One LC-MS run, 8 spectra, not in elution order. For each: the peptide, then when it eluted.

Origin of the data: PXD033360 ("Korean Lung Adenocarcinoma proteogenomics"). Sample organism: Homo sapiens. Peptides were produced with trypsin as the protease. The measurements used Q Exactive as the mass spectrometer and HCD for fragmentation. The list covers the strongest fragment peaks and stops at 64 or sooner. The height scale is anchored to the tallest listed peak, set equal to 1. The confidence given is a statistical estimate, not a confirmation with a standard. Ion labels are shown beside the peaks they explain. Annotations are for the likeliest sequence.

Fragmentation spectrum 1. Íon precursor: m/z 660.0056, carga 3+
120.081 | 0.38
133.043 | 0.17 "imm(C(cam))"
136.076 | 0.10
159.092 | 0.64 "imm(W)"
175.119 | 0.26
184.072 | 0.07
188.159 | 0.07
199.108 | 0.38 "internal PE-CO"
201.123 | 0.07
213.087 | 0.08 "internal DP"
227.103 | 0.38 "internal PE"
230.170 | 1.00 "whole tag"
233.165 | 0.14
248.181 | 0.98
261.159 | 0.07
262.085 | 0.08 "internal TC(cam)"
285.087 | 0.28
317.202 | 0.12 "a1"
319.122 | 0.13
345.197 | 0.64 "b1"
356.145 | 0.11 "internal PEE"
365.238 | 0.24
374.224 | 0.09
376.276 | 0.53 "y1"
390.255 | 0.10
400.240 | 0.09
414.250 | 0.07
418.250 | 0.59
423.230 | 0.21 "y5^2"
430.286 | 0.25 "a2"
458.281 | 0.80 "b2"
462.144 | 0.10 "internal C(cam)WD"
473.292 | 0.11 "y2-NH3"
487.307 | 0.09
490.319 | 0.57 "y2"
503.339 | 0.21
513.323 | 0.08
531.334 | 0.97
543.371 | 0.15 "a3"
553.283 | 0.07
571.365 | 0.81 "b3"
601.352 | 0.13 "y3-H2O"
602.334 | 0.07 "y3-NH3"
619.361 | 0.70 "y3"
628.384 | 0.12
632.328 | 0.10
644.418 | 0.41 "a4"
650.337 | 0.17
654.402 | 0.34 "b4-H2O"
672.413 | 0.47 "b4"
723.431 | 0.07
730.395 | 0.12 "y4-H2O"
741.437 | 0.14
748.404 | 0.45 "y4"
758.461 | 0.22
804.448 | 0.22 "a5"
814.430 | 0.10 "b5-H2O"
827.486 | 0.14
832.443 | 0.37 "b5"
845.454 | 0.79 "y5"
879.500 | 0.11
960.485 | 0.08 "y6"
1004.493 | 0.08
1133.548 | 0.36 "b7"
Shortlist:
- (tmt)-DLLTC(cam)WDPEENK(tmt) (prob. 99%)
Eluted at 161.7 min

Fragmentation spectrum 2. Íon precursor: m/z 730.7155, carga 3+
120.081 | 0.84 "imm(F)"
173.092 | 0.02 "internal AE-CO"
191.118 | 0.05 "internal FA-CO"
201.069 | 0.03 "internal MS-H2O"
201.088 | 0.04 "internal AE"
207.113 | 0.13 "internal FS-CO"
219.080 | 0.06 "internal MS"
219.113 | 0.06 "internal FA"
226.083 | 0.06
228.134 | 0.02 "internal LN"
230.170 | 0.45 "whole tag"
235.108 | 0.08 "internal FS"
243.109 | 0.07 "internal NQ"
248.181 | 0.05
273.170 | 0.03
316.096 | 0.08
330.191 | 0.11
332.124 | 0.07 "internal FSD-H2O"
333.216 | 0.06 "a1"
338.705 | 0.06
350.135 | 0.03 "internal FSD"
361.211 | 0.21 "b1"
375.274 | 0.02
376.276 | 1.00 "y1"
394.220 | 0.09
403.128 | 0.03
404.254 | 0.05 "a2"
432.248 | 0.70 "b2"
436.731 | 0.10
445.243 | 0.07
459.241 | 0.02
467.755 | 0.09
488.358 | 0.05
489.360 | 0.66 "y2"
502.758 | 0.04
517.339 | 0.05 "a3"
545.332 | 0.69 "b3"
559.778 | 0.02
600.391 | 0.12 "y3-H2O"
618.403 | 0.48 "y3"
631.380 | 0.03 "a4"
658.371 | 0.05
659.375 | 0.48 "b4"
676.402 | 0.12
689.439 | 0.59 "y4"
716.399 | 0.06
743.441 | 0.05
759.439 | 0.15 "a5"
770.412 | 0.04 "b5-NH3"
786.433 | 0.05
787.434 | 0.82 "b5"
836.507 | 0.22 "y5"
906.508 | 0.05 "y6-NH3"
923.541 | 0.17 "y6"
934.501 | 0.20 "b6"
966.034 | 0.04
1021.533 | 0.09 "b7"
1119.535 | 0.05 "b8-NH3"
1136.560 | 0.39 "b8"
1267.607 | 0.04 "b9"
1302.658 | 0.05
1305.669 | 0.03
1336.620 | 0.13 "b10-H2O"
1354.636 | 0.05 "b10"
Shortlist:
- (tmt)-MALNQFSDMSFAEIK(tmt) (prob. 99%)
Eluted at 170.7 min

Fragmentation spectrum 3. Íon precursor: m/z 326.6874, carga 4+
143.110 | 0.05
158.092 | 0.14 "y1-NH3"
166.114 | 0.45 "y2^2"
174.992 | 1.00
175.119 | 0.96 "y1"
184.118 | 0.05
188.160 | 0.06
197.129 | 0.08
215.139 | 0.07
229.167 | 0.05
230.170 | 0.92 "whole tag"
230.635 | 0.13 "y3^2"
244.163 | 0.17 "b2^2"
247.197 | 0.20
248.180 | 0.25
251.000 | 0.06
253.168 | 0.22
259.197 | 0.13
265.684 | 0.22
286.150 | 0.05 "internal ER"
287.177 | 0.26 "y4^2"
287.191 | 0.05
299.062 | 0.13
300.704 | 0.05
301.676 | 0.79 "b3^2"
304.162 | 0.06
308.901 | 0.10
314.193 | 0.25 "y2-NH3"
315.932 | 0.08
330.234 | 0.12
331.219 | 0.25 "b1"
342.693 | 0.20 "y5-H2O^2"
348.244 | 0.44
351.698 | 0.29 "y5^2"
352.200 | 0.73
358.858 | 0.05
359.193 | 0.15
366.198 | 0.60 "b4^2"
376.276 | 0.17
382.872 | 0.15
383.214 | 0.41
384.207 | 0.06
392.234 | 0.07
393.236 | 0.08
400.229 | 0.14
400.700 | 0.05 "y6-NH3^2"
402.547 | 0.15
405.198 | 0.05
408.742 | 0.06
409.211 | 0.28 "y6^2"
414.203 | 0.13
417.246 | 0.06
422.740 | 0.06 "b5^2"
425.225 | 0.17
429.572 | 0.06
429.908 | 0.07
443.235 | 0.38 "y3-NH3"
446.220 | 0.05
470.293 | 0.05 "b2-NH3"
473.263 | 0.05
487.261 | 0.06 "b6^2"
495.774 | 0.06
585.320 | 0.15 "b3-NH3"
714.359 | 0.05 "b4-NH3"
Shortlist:
- (tmt)-TRDELERR (prob. 99%)
Eluted at 65.3 min

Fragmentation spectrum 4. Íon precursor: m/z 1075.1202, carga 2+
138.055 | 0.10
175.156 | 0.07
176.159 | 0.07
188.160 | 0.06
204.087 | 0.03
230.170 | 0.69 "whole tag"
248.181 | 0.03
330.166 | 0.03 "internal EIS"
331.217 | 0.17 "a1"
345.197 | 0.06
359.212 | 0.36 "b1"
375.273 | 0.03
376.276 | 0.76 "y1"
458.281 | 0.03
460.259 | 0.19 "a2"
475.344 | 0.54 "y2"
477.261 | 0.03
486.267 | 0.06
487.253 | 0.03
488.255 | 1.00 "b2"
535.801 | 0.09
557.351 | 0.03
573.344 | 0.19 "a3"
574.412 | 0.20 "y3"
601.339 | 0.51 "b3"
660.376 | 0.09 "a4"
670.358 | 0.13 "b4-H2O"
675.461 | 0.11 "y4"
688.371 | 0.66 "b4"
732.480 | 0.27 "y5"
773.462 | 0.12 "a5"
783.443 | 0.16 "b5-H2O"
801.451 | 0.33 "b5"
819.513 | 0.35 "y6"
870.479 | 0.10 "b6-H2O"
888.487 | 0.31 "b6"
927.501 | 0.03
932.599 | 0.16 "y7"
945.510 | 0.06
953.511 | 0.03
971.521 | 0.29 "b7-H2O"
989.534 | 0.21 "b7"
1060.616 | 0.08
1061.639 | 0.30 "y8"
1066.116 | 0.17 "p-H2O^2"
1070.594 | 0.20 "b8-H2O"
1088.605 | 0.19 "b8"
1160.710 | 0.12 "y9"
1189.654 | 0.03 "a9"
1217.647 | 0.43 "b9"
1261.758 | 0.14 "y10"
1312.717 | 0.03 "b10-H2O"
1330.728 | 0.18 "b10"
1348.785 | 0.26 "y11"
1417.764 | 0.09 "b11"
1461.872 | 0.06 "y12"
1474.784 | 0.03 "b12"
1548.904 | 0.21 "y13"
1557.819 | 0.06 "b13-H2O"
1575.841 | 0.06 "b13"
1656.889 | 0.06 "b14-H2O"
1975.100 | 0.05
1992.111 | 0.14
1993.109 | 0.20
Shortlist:
- (tmt)-EEISLSTVELSGTVVK(tmt) (prob. 99%)
Eluted at 161.2 min

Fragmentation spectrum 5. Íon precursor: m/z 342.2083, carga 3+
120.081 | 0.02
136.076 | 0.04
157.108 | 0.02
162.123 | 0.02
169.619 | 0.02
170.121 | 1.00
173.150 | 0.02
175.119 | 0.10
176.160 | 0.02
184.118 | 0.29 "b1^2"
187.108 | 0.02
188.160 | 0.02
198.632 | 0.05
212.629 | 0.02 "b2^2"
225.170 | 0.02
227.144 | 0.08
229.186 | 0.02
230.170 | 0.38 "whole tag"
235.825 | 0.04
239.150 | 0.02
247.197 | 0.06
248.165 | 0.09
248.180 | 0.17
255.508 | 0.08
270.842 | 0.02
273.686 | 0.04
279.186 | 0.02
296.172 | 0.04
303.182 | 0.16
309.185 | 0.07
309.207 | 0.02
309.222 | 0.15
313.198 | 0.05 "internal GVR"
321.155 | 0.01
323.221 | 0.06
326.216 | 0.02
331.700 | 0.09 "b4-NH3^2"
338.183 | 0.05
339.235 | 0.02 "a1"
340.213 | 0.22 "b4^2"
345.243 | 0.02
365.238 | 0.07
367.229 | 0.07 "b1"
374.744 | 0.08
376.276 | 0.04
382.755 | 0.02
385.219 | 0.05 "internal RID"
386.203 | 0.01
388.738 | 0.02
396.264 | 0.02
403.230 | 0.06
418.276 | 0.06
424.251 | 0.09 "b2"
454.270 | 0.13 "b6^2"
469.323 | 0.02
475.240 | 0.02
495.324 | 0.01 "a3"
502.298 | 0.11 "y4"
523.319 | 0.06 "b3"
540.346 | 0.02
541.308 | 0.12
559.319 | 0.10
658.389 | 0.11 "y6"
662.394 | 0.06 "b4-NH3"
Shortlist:
- (tmt)-HGVRIDV (prob. 90%)
Eluted at 95.1 min

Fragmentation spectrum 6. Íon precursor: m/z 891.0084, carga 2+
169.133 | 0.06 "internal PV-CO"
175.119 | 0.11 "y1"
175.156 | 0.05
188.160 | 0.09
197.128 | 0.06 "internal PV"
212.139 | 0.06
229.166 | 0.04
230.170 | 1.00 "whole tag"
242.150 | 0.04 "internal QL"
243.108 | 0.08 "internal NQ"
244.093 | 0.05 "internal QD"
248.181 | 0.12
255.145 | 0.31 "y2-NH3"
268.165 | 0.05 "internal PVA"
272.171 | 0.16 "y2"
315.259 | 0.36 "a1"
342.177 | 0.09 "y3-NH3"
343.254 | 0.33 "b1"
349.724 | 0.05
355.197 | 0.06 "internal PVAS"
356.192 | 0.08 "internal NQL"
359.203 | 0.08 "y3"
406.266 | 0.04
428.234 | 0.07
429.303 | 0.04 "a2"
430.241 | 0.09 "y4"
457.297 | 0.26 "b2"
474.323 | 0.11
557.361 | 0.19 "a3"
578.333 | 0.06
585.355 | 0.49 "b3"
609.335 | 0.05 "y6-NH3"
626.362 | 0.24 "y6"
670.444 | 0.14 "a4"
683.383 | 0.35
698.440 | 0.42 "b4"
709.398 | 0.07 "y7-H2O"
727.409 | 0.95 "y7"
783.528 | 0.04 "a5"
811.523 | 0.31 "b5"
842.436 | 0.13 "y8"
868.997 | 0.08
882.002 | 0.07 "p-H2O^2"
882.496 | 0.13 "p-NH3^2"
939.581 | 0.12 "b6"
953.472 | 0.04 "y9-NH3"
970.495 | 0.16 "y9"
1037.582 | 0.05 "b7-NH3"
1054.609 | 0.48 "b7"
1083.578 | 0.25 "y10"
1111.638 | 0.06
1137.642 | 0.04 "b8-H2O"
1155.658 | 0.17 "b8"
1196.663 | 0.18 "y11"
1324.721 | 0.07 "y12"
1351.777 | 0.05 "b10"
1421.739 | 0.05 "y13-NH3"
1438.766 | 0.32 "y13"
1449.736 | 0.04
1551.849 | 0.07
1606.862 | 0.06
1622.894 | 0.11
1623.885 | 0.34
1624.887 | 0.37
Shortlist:
- (tmt)-INQLLQDTPVASPR (prob. 99%)
Eluted at 156.4 min

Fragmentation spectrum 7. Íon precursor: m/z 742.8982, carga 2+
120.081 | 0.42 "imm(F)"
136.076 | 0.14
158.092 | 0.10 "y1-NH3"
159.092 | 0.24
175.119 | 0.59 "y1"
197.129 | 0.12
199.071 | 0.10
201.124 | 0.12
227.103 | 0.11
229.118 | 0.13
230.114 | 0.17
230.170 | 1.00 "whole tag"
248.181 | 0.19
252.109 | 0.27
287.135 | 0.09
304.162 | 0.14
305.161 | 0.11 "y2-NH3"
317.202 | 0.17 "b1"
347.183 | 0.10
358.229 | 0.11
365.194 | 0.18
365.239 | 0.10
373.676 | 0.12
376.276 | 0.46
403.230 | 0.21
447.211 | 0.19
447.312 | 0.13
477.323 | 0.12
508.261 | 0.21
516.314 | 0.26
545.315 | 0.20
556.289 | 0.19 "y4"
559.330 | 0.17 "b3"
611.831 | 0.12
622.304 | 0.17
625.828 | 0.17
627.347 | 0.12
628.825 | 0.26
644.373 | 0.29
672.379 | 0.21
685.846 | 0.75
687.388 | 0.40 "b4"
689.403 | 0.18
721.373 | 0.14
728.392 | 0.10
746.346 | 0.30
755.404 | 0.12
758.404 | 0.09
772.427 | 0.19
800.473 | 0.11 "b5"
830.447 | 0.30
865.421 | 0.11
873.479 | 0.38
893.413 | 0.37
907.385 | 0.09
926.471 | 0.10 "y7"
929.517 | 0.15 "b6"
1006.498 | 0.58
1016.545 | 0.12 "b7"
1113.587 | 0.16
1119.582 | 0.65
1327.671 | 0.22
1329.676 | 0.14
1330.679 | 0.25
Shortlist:
- (tmt)-SLEQIESFFR (prob. 99%)
Eluted at 172.3 min

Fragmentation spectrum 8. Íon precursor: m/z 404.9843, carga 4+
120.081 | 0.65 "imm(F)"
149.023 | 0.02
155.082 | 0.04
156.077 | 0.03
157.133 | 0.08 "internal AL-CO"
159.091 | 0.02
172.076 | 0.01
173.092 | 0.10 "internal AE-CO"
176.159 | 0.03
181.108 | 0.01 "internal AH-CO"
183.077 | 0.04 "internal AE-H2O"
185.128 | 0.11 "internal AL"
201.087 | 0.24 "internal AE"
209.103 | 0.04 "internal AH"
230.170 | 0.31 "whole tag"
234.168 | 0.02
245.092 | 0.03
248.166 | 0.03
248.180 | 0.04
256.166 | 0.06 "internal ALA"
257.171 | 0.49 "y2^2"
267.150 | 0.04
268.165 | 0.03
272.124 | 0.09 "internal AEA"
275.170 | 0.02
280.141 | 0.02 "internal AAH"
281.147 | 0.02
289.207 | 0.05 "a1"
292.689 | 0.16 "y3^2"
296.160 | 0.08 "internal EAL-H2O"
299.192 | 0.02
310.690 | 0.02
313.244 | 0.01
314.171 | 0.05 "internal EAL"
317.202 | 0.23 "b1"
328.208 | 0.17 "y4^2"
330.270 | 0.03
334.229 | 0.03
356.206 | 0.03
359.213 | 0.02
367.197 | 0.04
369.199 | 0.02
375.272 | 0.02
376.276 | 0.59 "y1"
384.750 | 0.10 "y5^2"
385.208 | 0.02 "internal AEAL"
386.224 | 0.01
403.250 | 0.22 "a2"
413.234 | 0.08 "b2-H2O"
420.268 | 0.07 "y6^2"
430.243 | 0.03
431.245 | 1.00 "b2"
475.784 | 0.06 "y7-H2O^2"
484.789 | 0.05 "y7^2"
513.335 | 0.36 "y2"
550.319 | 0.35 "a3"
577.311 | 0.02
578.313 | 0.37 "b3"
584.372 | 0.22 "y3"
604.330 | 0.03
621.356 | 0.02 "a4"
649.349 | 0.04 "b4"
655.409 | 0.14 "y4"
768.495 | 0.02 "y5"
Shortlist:
- (tmt)-SNFAEALAAHK(tmt) (prob. 99%)
Eluted at 130.5 min